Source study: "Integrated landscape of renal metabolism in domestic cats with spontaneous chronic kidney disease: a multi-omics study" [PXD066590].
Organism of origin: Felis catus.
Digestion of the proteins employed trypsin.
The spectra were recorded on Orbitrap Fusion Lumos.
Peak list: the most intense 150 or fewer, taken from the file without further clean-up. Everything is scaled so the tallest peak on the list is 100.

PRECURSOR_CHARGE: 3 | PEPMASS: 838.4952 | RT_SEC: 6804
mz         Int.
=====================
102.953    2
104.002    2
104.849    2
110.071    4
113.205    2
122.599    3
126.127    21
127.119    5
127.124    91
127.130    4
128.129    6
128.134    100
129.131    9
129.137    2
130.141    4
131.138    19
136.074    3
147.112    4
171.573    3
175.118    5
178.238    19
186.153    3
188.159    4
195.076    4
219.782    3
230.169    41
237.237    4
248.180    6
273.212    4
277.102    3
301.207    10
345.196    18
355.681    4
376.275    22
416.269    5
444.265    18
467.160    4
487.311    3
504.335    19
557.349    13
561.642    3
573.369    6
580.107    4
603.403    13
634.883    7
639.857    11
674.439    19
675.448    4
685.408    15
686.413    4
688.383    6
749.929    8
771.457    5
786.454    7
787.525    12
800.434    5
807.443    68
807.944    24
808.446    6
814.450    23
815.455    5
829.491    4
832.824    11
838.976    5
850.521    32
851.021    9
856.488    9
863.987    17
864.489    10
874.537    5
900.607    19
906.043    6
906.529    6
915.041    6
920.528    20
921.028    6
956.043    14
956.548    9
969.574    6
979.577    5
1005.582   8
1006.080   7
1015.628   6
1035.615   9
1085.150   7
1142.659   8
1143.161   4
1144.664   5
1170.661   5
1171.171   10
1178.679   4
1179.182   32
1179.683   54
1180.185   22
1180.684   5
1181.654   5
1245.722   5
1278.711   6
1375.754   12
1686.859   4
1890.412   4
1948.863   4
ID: (+229.16)-DVLQEPK(+229.16)TEDIIAVQK(+229.16)
How sure: almost certain
Mods: a TMT 6/10/11-plex tag on the N-terminus, a TMT 6/10/11-plex tag on K7 and a TMT 6/10/11-plex tag on K16; Formula: C104[13C]12H196N23[15N]3O34; Monoisotopic mass: 2512.4721 Da; Intensity explained: 70%; Backbone bonds with an ion: 13 of 15; Protein match: Neprilysin (MME, A0ABI7WS94); Location: 119-134; Order taken from the database: P6-K7, T8-E9
Assignments:
m/z 128.13: tag reporter
m/z 127.12: tag reporter
m/z 807.44: b10++
m/z 230.17: whole tag
m/z 850.52: y11++
m/z 807.94: b10++ M+1
m/z 814.45: b5
m/z 376.28: y1
m/z 126.13: tag reporter
m/z 920.53: b12++
m/z 131.14: tag reporter
m/z 674.44: y4
m/z 900.61: y6
m/z 504.34: y2
m/z 444.27: b2
m/z 345.20: b1
m/z 863.99: b11++
m/z 685.41: b4
m/z 956.04: b13++
m/z 557.35: b3
m/z 603.40: y3
m/z 787.53: y5
m/z 832.82: p-NH3+++
m/z 864.49: b11++ M+1
m/z 129.13: tag reporter
m/z 956.55: b13++ M+1
m/z 1035.62: y14++
m/z 851.02: y11++ M+1
m/z 749.93: b9++
m/z 1005.58: b14++
m/z 1006.08: b14++ M+1
m/z 634.88: b7++
m/z 786.45: a5
m/z 1085.15: y15++
m/z 1015.63: y7
m/z 906.04: y12-H2O++
m/z 915.04: y12++
m/z 808.45: b10++ M+2
m/z 906.53: y12-NH3++
m/z 128.13: tag reporter
m/z 921.03: b12++ M+1
m/z 1245.72: y9
m/z 416.27: a2
m/z 815.46: b5 M+1
m/z 127.12: tag reporter
m/z 800.43: internal PK(+229.16)TED
m/z 130.14: tag reporter
m/z 675.45: y4 M+1
m/z 127.13: tag reporter
m/z 686.41: b4 M+1
m/z 487.31: y2-NH3
m/z 129.14: tag reporter